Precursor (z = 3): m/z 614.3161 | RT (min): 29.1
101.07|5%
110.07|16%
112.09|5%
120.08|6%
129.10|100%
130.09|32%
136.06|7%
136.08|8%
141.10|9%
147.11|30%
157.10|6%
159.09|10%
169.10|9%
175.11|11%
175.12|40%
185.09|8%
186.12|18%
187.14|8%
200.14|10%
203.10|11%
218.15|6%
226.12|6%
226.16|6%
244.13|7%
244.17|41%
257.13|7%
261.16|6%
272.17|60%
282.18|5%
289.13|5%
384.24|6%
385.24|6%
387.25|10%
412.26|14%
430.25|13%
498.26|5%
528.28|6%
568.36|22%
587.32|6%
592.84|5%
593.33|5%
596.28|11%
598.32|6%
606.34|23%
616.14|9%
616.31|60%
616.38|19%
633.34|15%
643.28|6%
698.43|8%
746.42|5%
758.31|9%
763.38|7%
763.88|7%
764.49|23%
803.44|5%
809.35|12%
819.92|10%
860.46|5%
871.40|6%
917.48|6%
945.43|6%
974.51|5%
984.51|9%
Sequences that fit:
#1 TTLDENDC[Carbamidomethyl]KPVPPAKR - 90%
Mods: carbamidomethylation on C8
Chemical formula: C77H129N23O27S
Theoretical neutral mass: 1839.9149 Da
Mass error: +6.3 ppm
Explained intensity: 17%
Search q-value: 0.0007
From protein: Succinate dehydrogenase [ubiquinone] flavoprotein subunit, mitochondrial (SDH12, Q5A1E8)
Observed mass: 1839.926 Da
Residues whose order the peaks leave open: D4-K9, P10-V11, P12-K15
Annotation:
101.07|5% "none"
110.07|16% "none"
112.09|5% "R-NH3 immonium"
120.08|6% "none"
129.10|100% "none"
130.09|32% "none"
136.06|7% "none"
136.08|8% "none"
141.10|9% "none"
147.11|30% "none"
157.10|6% "none"
159.09|10% "none"
169.10|9% "none"
175.11|11% "a2"
175.12|40% "y1"
185.09|8% "b2-H2O"
186.12|18% "none"
187.14|8% "none"
200.14|10% "none"
203.10|11% "b2"
218.15|6% "none"
226.12|6% "none"
226.16|6% "none"
244.13|7% "none"
244.17|41% "none"
257.13|7% "none"
261.16|6% "none"
272.17|60% "none"
282.18|5% "none"
289.13|5% "none"
384.24|6% "none"
385.24|6% "none"
387.25|10% "none"
412.26|14% "none"
430.25|13% "none"
498.26|5% "none"
528.28|6% "none"
568.36|22% "y5"
587.32|6% "none"
592.84|5% "none"
593.33|5% "none"
596.28|11% "none"
598.32|6% "none"
606.34|23% "none"
616.14|9% "none"
616.31|60% "none"
616.38|19% "none"
633.34|15% "none"
643.28|6% "none"
698.43|8% "none"
746.42|5% "none"
758.31|9% "none"
763.38|7% "y13++"
763.88|7% "y13++ isotope"
764.49|23% "y7"
803.44|5% "none"
809.35|12% "none"
819.92|10% "y14++"
860.46|5% "none"
871.40|6% "none"
917.48|6% "none"
945.43|6% "none"
974.51|5% "none"
984.51|9% "none"

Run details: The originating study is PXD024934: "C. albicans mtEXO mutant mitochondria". The material is from Candida albicans. Enzyme: trypsin. Which instrument and fragmentation? LTQ Orbitrap Elite and HCD.